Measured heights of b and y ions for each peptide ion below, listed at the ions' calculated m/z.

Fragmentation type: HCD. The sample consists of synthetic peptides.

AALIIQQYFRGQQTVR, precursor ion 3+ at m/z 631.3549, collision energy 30
143.081/7 b(2)
175.119/3 y(1)
256.166/26 b(3)
274.187/1 y(2)
369.250/9 b(4)
422.741/2 y(7)(2+)
482.334/1 b(5)
496.275/3 y(8)(2+)
503.294/1 y(4)
577.807/6 y(9)(2+)
641.836/14 y(10)(2+)
705.865/45 y(11)(2+)
762.408/100 y(12)(2+)
818.950/48 y(13)(2+)
875.492/19 y(14)(2+)
911.010/2 y(15)(2+)

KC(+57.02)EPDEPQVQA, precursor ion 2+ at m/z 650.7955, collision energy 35
218.114/37 y(2)
289.133/8 b(2)
317.182/11 y(3)
380.153/4 b(6)(2+)
418.175/26 b(3)
428.679/6 b(7)(2+)
492.708/9 b(8)(2+)
515.228/2 b(4)
630.255/22 b(5)
759.298/100 b(6)
856.351/7 b(7)
883.416/2 y(8)
984.409/64 b(8)
1083.478/23 b(9)

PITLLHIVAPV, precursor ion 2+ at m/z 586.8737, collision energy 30
118.086/1 y(1)
211.144/9 b(2)
215.139/100 y(2)
286.176/17 y(3)
312.192/4 b(3)
338.213/14 b(6)(2+)
385.245/1 y(4)
394.755/14 b(7)(2+)
425.276/4 b(4)
444.289/8 b(8)(2+)
479.808/8 b(9)(2+)
498.329/1 y(5)
528.334/1 b(10)(2+)
538.360/5 b(5)
635.388/2 y(6)
675.419/19 b(6)
748.472/11 y(7)
788.503/15 b(7)
861.556/2 y(8)
887.571/16 b(8)
958.608/26 b(9)
962.603/5 y(9)
1075.687/1 y(10)

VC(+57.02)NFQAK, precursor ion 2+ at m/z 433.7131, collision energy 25
147.113/32 y(1)
218.150/6 y(2)
260.106/24 b(2)
384.179/35 y(6)(2+)
493.277/9 y(4)
607.320/100 y(5)
767.350/49 y(6)

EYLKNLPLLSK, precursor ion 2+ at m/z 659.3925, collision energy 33
147.113/33 y(1)
234.145/100 y(2)
293.113/67 b(2)
347.229/35 y(3)
406.197/8 b(3)
429.740/6 b(7)(2+)
456.797/24 y(8)(2+)
460.313/6 y(4)
486.282/2 b(8)(2+)
513.340/25 y(9)(2+)
542.824/1 b(9)(2+)
557.366/77 y(5)
594.871/14 y(10)(2+)
648.335/9 b(5)
670.450/26 y(6)
761.419/18 b(6)
784.493/65 y(7)
858.472/3 b(7)
912.588/44 y(8)
971.556/15 b(8)
1025.672/21 y(9)
1084.640/8 b(9)
1171.672/2 b(10)
1188.735/1 y(10)

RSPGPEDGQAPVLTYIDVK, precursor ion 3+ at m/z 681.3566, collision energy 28
147.113/10 y(1)
244.140/14 b(2)
246.181/12 y(2)
248.137/2 b(5)(2+)
361.208/5 y(3)
370.172/5 b(7)(2+)
398.215/14 b(4)
398.683/9 b(8)(2+)
462.712/17 b(9)(2+)
474.292/4 y(4)
498.231/39 b(10)(2+)
524.308/47 y(9)(2+)
546.757/5 b(11)(2+)
559.826/6 y(10)(2+)
596.291/5 b(12)(2+)
624.310/20 b(6)
637.356/11 y(5)
652.833/5 b(13)(2+)
703.357/3 b(14)(2+)
738.403/24 y(6)
739.337/17 b(7)
774.401/2 y(14)(2+)
796.358/9 b(8)
841.431/3 b(16)(2+)
851.487/37 y(7)
899.965/3 y(17)(2+)
924.417/38 b(9)
948.479/3 b(18)(2+)
950.556/10 y(8)
995.454/60 b(10)
1047.609/100 y(9)
1118.646/13 y(10)
1191.575/4 b(12)

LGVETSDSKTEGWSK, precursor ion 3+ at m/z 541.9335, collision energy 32
147.113/22 y(1)
171.113/21 b(2)
234.145/14 y(2)
270.181/4 b(3)
461.735/8 y(8)(2+)
477.246/10 y(4)
519.249/5 y(9)(2+)
562.765/18 y(10)(2+)
574.278/8 b(11)(2+)
606.288/5 y(5)
613.288/37 y(11)(2+)
677.810/49 y(12)(2+)
707.336/16 y(6)
727.344/22 y(13)(2+)
755.855/100 y(14)(2+)
835.431/4 y(7)
922.463/8 y(8)
1037.490/4 y(9)
1124.522/10 y(10)
1225.570/5 y(11)

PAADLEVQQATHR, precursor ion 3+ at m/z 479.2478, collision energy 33
156.593/4 y(2)(2+)
169.097/39 b(2)
175.119/43 y(1)
207.116/3 y(3)(2+)
240.134/29 b(3)
242.635/4 y(4)(2+)
306.664/2 y(5)(2+)
312.178/19 y(2)
355.161/62 b(4)
370.694/5 y(6)(2+)
413.226/46 y(3)
420.228/11 y(7)(2+)
468.245/44 b(5)
484.263/77 y(4)
484.749/7 y(8)(2+)
541.291/7 y(9)(2+)
597.288/100 b(6)
598.805/7 y(10)(2+)
612.321/97 y(5)
634.323/17 y(11)(2+)
669.842/36 y(12)(2+)
696.356/18 b(7)
740.380/58 y(6)
824.415/6 b(8)
839.448/20 y(7)
952.473/2 b(9)
968.491/12 y(8)

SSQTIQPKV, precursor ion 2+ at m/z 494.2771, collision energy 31
118.086/2 y(1)
175.071/18 b(2)
246.181/13 y(2)
303.130/4 b(3)
343.234/100 y(3)
404.178/10 b(4)
407.245/2 y(7)(2+)
435.738/1 b(8)(2+)
471.293/11 y(4)
517.262/2 b(5)
584.377/16 y(5)
645.320/1 b(6)
685.424/45 y(6)
813.483/16 y(7)
900.515/2 y(8)